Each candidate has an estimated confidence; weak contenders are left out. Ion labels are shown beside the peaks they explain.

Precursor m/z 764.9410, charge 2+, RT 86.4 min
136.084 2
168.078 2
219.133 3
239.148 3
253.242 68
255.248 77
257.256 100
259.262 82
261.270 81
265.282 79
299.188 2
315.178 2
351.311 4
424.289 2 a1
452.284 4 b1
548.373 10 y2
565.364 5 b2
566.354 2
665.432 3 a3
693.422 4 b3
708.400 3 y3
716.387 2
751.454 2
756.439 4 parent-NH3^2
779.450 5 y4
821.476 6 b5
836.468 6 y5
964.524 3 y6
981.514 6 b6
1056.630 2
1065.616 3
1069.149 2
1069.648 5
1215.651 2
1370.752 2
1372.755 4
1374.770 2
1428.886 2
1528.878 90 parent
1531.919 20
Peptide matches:
* [TMTpro]-FIQGAC[Carbamidomethyl]PK[TMTpro] [fairly high, 90%]
Modified residues: a TMTpro tag on the N-terminus, carbamidomethylation on C6 and a TMTpro tag on K8
Matched intensity: 21%
Backbone bonds with an ion: 6 of 7
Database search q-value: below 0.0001

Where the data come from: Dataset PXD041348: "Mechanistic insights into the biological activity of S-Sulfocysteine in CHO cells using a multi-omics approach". Sample species: Cricetulus griseus. Experimental condition: run type: fraction series; strain: CHO-K1 GS; material: cells; extract: tryptic peptides, high pH reversed-phase fraction; fraction: fraction 4. Proteins were subjected to digestion with trypsin. Instrument for these spectra: timsTOF Pro.